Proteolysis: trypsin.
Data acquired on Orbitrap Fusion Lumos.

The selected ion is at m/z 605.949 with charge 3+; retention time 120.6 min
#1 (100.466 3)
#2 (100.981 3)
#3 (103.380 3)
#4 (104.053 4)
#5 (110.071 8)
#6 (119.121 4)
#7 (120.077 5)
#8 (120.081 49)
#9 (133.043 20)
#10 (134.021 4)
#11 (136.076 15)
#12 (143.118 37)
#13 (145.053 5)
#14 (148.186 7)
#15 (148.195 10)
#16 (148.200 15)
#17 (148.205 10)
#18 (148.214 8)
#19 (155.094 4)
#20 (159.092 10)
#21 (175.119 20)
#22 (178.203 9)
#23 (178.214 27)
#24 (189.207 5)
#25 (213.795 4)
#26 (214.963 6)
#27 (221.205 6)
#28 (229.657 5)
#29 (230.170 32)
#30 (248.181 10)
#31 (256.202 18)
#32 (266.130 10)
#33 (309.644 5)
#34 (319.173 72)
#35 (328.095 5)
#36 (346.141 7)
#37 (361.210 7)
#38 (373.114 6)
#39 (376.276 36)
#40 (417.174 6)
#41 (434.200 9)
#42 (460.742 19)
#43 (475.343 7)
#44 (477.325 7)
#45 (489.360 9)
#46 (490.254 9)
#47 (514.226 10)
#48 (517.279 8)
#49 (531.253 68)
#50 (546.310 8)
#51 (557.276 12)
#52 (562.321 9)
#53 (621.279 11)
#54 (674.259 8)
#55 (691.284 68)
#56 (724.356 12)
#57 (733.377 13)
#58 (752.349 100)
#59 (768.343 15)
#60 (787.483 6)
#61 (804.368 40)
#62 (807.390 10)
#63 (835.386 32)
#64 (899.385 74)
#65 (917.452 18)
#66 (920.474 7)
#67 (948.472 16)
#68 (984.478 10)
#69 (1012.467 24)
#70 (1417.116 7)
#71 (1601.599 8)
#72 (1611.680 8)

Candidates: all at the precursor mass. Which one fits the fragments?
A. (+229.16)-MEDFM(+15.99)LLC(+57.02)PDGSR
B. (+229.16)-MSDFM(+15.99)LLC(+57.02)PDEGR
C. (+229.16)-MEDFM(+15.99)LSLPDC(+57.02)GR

(+229.16)-MEDFM(+15.99)LLC(+57.02)PDGSR, option A.

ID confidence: 0.98
Assigned peaks: 752.349 -> b4 | 899.385 -> b5 | 319.173 -> y3 | 691.284 -> y6 | 531.253 -> y5 | 120.081 -> immonium F | 804.368 -> y7 | 835.386 -> b5-64 | 230.170 -> whole tag | 1012.467 -> b6 | 133.043 -> immonium C(cam) | 175.119 -> y1 | 917.452 -> y8 | 948.472 -> b6-64 | 724.356 -> a4 | 266.130 -> y5^2+ | 984.478 -> a6 | 514.226 -> y5-17 | 434.200 -> y4 | 490.254 -> b2 | 674.259 -> y6-17 | 346.141 -> y6^2+ | 361.210 -> b1 | 417.174 -> y4-17 | 104.053 -> immonium M